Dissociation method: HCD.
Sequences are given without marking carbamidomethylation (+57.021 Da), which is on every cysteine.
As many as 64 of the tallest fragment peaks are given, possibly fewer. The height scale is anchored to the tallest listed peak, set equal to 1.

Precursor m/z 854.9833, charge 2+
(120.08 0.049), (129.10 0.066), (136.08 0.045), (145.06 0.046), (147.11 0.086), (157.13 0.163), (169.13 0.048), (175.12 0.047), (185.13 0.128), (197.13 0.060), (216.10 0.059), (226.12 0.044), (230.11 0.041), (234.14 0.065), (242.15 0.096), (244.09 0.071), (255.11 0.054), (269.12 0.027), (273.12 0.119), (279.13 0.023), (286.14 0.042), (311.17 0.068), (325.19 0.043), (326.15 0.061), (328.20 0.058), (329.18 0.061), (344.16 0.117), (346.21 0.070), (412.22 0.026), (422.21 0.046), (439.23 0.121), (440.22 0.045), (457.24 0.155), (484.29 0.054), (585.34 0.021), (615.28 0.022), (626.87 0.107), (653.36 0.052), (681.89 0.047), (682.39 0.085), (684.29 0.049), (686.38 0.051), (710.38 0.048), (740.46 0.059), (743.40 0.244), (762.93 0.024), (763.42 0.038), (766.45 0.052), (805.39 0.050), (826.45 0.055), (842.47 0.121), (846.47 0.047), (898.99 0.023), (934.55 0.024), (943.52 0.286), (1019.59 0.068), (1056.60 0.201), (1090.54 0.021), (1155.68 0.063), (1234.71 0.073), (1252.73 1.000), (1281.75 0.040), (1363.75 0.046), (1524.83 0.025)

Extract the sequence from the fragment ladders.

From precursor m/z 854.9833 and charge 2+, the neutral mass comes to 1707.952 Da.

With water plus a proton (19.018) as the starting point, the y ladder from the C-terminus reads:
y1 147.11: +128.09 = K
y2 234.14: +87.03 = S
y4 484.29: +250.15 = tentatively H + L/I, order unknown
y5 585.34: +101.05 = T
y6 686.38: +101.04 = T
y7 743.40: +57.02 = G
y8 842.47: +99.07 = V
y9 943.52: +101.05 = T
y10 1056.60: +113.08 = L/I
y11 1155.68: +99.08 = V
y12 1252.73: +97.05 = P
y(n) 1524.83: +272.10 = a stretch that the mass alone does not identify
Subtract the last y ion from the whole peptide (MH+): 184.13 = tentatively A + L/I, order unknown

The b ions, taken from the N-terminus, build up from a proton (1.007):
b2 185.13: +184.12 = tentatively A + L/I, order unknown
b3 242.15: +57.02 = G
b4 329.18: +87.03 = S
b5 457.24: +128.06 = Q
b7 653.36: +196.12 = tentatively P + V, order unknown
b8 766.45: +113.09 = L/I

These steps get as far as <gap 184.12>GSQPVLTVGTT<gap 250.15>SK, leaving the gaps open. Leu and Ile weigh the same, so both are written L.

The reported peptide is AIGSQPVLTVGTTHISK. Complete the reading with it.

184.12 = AI (calculated 184.121)
250.15 = HI (calculated 250.143)
Peptide mass: 1707.952 Da (calculated).

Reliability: near certain, 99%
Ions assigned: y12 (1252.73) | y9 (943.52) | y7 (743.40) | y10 (1056.60) | a2 (157.13) | b5 (457.24) | b2 (185.13) | y8 (842.47) | b5-H2O (439.23) | internal GSQ (273.12) | y12++ (626.87) | b3 (242.15) | y1 (147.11) | y13-NH3++ (682.39) | y12-H2O (1234.71) | b4-H2O (311.17) | y1-H2O (129.10) | y2 (234.14) | y11 (1155.68) | b4 (329.18) | internal PV (197.13) | internal SQ (216.10) | internal GSQ-H2O (255.11) | y4 (484.29) | b7 (653.36) | b8 (766.45) | y6 (686.38) | internal PV-CO (169.13) | precursor-NH3++ (846.47) | y13-H2O++ (681.89) | y13-NH3 (1363.75) | internal GS (145.06) | b5-NH3 (440.22) | internal QP (226.12) | internal QPV (325.19) | y15++ isotope (763.42) | internal SQPV (412.22) | y15 (1524.83) | y15++ (762.93) | y5 (585.34)